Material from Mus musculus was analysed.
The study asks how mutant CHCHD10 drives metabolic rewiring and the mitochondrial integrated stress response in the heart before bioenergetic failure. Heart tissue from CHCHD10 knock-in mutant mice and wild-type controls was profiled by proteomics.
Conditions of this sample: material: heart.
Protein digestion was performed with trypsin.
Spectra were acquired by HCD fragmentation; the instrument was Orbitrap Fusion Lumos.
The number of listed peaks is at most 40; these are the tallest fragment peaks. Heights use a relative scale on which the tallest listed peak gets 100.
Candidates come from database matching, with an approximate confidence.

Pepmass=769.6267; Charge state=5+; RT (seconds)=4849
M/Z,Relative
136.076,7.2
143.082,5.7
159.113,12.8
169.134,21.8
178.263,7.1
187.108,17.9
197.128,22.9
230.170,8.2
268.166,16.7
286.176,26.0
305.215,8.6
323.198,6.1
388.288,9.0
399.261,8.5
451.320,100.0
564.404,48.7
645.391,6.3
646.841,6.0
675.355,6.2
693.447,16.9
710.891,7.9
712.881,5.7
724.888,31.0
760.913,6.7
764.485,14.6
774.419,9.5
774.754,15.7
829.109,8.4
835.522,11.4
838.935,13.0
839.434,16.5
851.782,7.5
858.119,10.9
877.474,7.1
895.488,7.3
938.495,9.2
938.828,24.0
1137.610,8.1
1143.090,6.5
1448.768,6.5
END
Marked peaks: 136.076 is imm(Y), 143.082 is internal AA, 159.113 is a2, 169.134 is internal VP-CO, 187.108 is b2, 197.128 is internal VP, 268.166 is b3-H2O, 286.176 is b3, 305.215 is whole tag, 399.261 is b4, 451.320 is y1, 564.404 is y2, 645.391 is internal PDK[TMTpro], 646.841 is b12²⁺, 675.355 is b13²⁺, 693.447 is y3, 724.888 is b14²⁺, 764.485 is y4, 774.419 is b19³⁺, 774.754 is b19³⁺ M+1, 835.522 is y5, 838.935 is b16²⁺, 839.434 is b16²⁺ M+1, 895.488 is b22³⁺, 938.495 is b23³⁺, 938.828 is b23³⁺ M+1, 1448.768 is b14
Best match: SVVLMSHLGRPDGVPMPDK[TMTpro]YSLEPVAAELK[TMTpro] (near certain)
Mods: a TMTpro tag on K19 and a TMTpro tag on K30 | Formula: C160[13C]14H285N39[15N]4O49S2 | Mass error: +1.2 ppm | Explained intensity: 83% | Cleavages seen: 15 of 29 | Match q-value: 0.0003 | Residues whose order the peaks leave open: S1-V2, M5-D12, P15-M16, P17-K19, Y20-L22, P24-V25